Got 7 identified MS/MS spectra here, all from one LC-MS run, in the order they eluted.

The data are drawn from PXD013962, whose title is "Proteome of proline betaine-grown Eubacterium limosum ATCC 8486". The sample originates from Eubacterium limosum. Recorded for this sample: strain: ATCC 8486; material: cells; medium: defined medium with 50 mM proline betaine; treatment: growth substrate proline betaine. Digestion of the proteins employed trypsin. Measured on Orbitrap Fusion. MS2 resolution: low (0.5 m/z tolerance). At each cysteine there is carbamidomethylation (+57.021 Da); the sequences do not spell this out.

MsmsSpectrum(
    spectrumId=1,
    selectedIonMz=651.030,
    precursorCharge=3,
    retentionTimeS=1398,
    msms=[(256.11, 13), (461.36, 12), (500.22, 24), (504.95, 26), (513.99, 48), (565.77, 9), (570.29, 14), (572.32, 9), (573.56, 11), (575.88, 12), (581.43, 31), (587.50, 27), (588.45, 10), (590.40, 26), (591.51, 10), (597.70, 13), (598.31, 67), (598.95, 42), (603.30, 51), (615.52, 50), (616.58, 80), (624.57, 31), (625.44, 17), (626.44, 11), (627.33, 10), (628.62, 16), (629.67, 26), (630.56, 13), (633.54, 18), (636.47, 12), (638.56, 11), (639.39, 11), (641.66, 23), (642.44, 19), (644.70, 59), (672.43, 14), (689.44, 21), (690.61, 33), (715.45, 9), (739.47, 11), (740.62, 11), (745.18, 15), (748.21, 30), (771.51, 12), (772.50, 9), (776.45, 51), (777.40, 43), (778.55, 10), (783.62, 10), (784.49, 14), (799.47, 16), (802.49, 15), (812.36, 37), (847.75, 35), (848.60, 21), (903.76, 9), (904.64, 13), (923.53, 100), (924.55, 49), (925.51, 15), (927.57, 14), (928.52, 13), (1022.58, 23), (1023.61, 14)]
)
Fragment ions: 461.36 is y5+, 590.40 is y6+ +E, 689.44 is y7+ +V, 776.45 is y8+ +S, 923.53 is y9+ +F, 1022.58 is y10+ +V, 575.88 is y11++ +K, 690.61 is y13++ +TQ, 748.21 is y14++ +D, 812.36 is y15++ +K, 847.75 is y16++ +A, 603.30 is y17+++ +I, 256.11 is b3+ +AAI, 570.29 is b6+ +AKD, 799.47 is b8+ +TQ, 927.57 is b9+ +K, 513.99 is b10++ +V, 587.50 is b11++ +F, 745.18 is b14++ +SVE, 672.43 is y7-NH3+, 504.95 is b10-H2O++, 771.51 is a8+ or b15-H2O++, 644.70 is precursor-H2O+++, 591.51 is y6+ iso1, 924.55 is y9+ iso1, 1023.61 is y10+ iso1
Top candidate: AAIAKDTQKVFSVEAATAK as its M+2 isotope 99%
Mods: none | Explained intensity: 50% | Protein: Acyl-CoA dehydrogenase (B2M23_01180, A0AAC9W1U1)

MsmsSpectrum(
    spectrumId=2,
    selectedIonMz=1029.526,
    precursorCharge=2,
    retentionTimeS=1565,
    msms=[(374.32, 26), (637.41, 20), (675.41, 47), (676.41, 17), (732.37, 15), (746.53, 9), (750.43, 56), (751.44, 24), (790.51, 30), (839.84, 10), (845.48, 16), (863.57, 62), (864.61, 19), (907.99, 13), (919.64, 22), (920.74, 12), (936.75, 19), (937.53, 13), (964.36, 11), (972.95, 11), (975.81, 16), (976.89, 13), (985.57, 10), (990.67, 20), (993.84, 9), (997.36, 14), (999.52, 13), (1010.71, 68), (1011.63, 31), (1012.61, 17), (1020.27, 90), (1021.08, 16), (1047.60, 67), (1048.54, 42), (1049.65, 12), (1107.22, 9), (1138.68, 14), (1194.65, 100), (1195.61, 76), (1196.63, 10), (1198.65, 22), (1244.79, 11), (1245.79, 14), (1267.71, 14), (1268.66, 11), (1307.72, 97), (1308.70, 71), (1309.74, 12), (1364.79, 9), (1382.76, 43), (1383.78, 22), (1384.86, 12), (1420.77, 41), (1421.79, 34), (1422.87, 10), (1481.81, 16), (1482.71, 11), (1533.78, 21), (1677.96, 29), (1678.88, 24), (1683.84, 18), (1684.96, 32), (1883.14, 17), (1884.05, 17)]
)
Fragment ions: 374.32 is y3+ +AKR, 675.41 is y6+ +VSD, 790.51 is y7+ +D, 919.64 is y8+ +E, 990.67 is y9+ +A, 1047.60 is y10+ +G, 1194.65 is y11+ +F, 1307.72 is y12+ +I, 1420.77 is y13+ +I, 1533.78 is y14+ +L, 1677.96 is y16+ +GS, 839.84 is y16++, 907.99 is y17++ +H, 936.75 is y18++ +G, 637.41 is b8+, 750.43 is b9+ +I, 863.57 is b10+ +I, 1010.71 is b11+ +F, 1138.68 is b13+ +GA, 1267.71 is b14+ +E, 1382.76 is b15+ +D, 1481.81 is b16+ +V, 1683.84 is b18+ +SD, 1883.14 is b20+ +AK, 732.37 is b9-H2O+, 845.48 is b10-H2O+, 1364.79 is b15-H2O+, 1020.27 is precursor-H2O++, 676.41 is y6+ iso1, 751.44 is b9+ iso1, 864.61 is b10+ iso1, 920.74 is y8+ iso1, 1011.63 is b11+ iso1, 1048.54 is y10+ iso1, 1195.61 is y11+ iso1, 1268.66 is b14+ iso1, 1308.70 is y12+ iso1, 1383.78 is b15+ iso1, 1421.79 is y13+ iso1, 1482.71 is b16+ iso1, 1678.88 is y16+ iso1, 1884.05 is b20+ iso1
Top candidate: GGAGHGSLIIFGAEDVSDAKR as its M+1 isotope 99%
Mods: none | Explained intensity: 83% | Protein: Microcompartment protein PduB (pduB, A0A0U3E083)

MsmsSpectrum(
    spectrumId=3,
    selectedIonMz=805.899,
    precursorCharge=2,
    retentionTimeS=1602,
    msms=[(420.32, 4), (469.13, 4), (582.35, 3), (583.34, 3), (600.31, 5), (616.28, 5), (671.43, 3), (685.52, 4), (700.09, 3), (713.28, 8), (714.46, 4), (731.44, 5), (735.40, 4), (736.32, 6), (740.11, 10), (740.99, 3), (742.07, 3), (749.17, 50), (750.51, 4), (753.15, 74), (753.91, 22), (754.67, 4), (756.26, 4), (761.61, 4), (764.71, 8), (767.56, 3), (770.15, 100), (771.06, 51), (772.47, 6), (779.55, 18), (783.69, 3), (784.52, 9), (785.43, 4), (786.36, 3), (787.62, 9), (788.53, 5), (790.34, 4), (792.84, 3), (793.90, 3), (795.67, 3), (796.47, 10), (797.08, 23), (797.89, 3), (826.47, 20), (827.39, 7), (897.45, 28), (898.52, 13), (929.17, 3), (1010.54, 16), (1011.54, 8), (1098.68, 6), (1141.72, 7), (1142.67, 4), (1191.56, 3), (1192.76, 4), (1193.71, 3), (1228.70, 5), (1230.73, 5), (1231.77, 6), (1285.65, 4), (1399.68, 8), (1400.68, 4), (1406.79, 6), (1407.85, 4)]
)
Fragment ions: 420.32 is y4+, 826.47 is y8+, 897.45 is y9+ +A, 1010.54 is y10+ +I, 1141.72 is y11+ +M, 1228.70 is y12+ +S, 1285.65 is y13+ +G, 1399.68 is y14+ +N, 749.17 is y15++ +P, 600.31 is b6+, 713.28 is b7+ +I, 784.52 is b8+ +A, 1406.79 is b14+, 740.11 is y15-H2O++, 582.35 is b6-H2O+, 767.56 is b8-NH3+, 685.52 is a7+, 796.47 is precursor-H2O++, 714.46 is b7+ iso1, 785.43 is b8+ iso1, 827.39 is y8+ iso1, 898.52 is y9+ iso1, 1011.54 is y10+ iso1, 1142.67 is y11+ iso1, 1400.68 is y14+ iso1, 1407.85 is b14+ iso1
Top candidate: IPNGSMIAGSYVTDGK as its M+1 isotope 99%
Mods: none | Explained intensity: 37% | Protein: Translation initiation factor IF-2 (infB, A0ABT5UM31)

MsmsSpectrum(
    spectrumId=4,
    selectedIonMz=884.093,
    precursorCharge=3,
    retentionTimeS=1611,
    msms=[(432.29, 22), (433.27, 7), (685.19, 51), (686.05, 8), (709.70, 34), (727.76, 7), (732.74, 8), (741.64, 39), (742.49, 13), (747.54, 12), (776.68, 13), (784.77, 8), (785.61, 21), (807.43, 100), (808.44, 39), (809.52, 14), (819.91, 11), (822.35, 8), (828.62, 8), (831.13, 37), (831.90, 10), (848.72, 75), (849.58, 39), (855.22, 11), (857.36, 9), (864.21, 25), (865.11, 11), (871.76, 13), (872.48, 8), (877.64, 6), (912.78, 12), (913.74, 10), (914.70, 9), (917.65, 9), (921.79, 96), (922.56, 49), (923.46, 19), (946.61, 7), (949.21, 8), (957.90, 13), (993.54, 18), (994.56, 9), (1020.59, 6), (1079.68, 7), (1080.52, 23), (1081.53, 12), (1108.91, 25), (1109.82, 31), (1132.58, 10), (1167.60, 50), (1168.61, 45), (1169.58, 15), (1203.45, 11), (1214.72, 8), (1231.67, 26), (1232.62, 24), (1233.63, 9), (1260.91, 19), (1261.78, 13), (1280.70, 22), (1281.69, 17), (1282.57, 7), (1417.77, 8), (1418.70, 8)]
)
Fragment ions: 432.29 is y4+, 807.43 is y7+ +PYD, 993.54 is y9+ +AD, 1080.52 is y10+ +S, 1167.60 is y11+ +S, 1280.70 is y12+ +L, 1417.77 is y13+ +H, 709.70 is y13++, 957.90 is y18++, 1203.45 is y22++, 1260.91 is y23++ +D, 822.35 is b7+, 1132.58 is b10+ +PNV, 1231.67 is b11+ +V, 685.19 is b12++ +H, 741.64 is b13++ +L, 784.77 is b14++ +S, 828.62 is b15++ +S, 864.21 is b16++ +A, 921.79 is b17++ +D, 1214.72 is b11-NH3+, 855.22 is b16-H2O++, 877.64 is precursor-H2O+++, 433.27 is y4+ iso1, 994.56 is y9+ iso1, 1081.53 is y10+ iso1, 1168.61 is y11+ iso1, 1232.62 is b11+ iso1, 1281.69 is y12+ iso1, 1418.70 is y13+ iso1
Top candidate: KDTFNESPNVVHLSSADPYDSGLR as its M+2 isotope 95%
Mods: none | Explained intensity: 56% | Protein: S-methyl-5'-thioadenosine phosphorylase (mtnP, A0AAC9QUW0)

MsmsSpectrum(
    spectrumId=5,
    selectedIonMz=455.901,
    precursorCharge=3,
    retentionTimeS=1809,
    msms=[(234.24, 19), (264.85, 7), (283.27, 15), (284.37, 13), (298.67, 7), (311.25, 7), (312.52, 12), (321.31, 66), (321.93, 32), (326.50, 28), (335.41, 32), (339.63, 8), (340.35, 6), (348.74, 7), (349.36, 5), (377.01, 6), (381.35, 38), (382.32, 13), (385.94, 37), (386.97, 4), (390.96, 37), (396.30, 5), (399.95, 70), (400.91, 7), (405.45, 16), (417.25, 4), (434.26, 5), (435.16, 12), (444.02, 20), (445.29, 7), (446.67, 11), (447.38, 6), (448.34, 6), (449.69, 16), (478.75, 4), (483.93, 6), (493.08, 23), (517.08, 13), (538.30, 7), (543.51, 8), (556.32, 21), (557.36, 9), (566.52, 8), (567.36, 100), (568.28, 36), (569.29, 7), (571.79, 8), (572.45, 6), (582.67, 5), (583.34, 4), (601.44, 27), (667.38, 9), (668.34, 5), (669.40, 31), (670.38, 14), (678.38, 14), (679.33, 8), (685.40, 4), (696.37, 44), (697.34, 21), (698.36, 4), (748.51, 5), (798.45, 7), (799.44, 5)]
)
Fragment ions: 234.24 is y2+ +SK, 381.35 is y3+ +F, 567.36 is y5+ +DA, 696.37 is y6+ +E, 348.74 is y6++, 405.45 is y7++ +L, 556.32 is b5+, 669.40 is b6+ +L, 335.41 is b6++, 798.45 is b7+ +E, 399.95 is b7++, 493.08 is b9++ +DA, 566.52 is b10++ +F, 434.26 is y4-H2O+, 678.38 is y6-H2O+, 538.30 is b5-H2O+, 390.96 is b7-H2O++, 449.69 is precursor-H2O+++, 382.32 is y3+ iso1, 557.36 is b5+ iso1, 568.28 is y5+ iso1, 670.38 is b6+ iso1, 697.34 is y6+ iso1
Top candidate: SLHAFLEDAFSK as its M+1 isotope 99%
Mods: none | Explained intensity: 56%

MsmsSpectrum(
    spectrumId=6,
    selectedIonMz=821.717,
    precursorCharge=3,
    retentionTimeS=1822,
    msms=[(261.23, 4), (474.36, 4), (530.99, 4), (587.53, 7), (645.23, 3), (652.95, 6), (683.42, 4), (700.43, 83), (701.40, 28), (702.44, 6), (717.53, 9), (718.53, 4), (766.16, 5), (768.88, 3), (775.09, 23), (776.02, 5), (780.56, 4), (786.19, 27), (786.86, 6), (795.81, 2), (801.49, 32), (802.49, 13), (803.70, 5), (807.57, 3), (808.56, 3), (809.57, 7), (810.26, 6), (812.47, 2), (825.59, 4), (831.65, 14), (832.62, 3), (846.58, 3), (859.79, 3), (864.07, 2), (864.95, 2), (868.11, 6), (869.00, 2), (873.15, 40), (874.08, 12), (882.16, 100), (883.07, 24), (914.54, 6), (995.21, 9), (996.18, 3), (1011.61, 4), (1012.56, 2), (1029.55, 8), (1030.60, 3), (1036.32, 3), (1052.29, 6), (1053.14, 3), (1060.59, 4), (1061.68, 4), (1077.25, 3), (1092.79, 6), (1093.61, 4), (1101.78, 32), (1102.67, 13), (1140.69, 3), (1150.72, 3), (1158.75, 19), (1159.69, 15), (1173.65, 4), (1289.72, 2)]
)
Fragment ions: 261.23 is y2+ +NK, 474.36 is y4+ +NV, 700.43 is y6+ +PE, 801.49 is y7+ +T, 914.54 is y8+ +L, 1029.55 is y9+ +D, 1289.72 is y11+ +ME, 1060.59 is b10+, 1173.65 is b11+ +I, 587.53 is b11++, 652.95 is b12++ +M, 717.53 is b13++ +E, 775.09 is b14++ +D, 831.65 is b15++ +L, 882.16 is b16++ +T, 995.21 is b18++ +PE, 1101.78 is b20++ +NV, 683.42 is y6-NH3+, 1011.61 is y9-H2O+, 1140.69 is y10-H2O+, 873.15 is b16-H2O++, 1158.75 is y10+ or b21++, 701.40 is y6+ iso1, 802.49 is y7+ iso1, 1030.60 is y9+ iso1
Top candidate: LCYSHAGAAEIMEDLTPENVNK as its M+1 isotope 99%
Mods: only the fixed ones | Explained intensity: 68% | Protein: Flavin-dependent thymidylate synthase (thyX, A0AAC9W3D8)

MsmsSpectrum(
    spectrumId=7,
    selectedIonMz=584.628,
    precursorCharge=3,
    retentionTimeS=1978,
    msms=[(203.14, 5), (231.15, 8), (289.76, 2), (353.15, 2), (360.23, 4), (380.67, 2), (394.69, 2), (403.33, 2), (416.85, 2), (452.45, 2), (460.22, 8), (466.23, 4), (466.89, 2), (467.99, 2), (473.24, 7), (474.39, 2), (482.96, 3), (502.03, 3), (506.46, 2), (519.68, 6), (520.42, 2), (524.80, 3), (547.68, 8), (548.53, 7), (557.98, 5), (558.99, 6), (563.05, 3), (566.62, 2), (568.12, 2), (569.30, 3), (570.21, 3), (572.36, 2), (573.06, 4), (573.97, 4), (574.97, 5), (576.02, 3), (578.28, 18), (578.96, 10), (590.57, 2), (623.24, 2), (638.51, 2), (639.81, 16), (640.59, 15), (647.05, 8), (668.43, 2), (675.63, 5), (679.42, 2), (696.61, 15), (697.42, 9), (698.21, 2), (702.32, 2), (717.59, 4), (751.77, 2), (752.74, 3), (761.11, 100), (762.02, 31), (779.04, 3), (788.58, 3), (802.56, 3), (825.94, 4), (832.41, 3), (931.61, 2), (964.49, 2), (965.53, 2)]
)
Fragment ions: 717.59 is y5+, 832.41 is y6+ +D, 466.23 is y7++ +V, 547.68 is y8++ +Y, 639.81 is y10++ +IA, 696.61 is y11++ +L, 761.11 is y12++ +E, 231.15 is b2+ +TE, 360.23 is b3+ +E, 473.24 is b4+ +L, 460.22 is b8++, 203.14 is a2+, 578.28 is precursor-H2O+++, 474.39 is b4+ iso1
Top candidate: TEELIAYVDEHYLR as its M+1 isotope 99%
Mods: none | Explained intensity: 51%